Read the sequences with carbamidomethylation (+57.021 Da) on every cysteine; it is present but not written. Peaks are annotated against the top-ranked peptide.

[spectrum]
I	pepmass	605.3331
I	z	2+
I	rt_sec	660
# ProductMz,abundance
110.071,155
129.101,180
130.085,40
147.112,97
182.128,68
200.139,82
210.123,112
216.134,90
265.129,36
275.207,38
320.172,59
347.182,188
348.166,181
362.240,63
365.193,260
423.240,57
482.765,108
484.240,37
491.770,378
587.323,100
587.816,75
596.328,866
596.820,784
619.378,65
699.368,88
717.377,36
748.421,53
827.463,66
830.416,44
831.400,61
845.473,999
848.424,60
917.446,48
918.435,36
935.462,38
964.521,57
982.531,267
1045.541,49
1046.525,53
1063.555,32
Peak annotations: y1+ 147.112 | y2+ 275.207 | y3+ 362.240 | y6+ 619.378 | y7+ 748.421 | y8+ 845.473 | y8++ 423.240 | y9+ 982.531 | y9++ 491.770 | b3+ 365.193 | b8+ 848.424 | b9+ 935.462 | b10+ 1063.555 | y1-H2O+ 129.101 | y1-NH3+ 130.085 | y8-H2O+ 827.463 | y9-H2O+ 964.521 | y9-H2O++ 482.765 | b2-H2O+ 210.123 | b3-H2O+ 347.182 | b3-NH3+ 348.166 | b8-H2O+ 830.416 | b8-NH3+ 831.400 | b9-H2O+ 917.446 | b9-NH3+ 918.435 | b10-H2O+ 1045.541 | b10-NH3+ 1046.525 | a2+ 200.139 | prec-H2O++ 596.328 | prec-NH3++ 596.820 | int SK 216.134 | int PETGV 484.240 | immonium H 110.071
ID: QVHPETGVSKK (prob. 0.99)
Formula: C52H88N16O17 | Calculated mass: 1208.6513 Da | Backbone bonds with an ion: 7 of 10 | Organism: Toxoplasma gondii | Measured neutral mass: 1208.652 Da

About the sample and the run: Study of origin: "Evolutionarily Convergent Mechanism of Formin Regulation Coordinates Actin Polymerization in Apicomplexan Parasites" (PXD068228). The sample comes from Toxoplasma gondii ME49. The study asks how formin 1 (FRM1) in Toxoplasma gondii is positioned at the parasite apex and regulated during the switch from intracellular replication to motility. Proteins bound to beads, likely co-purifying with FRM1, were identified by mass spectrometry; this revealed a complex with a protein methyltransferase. Sample conditions: strain: ME49; extract: in-gel tryptic digest. Proteins were cut into peptides with trypsin. Spectrometer: Orbitrap Eclipse.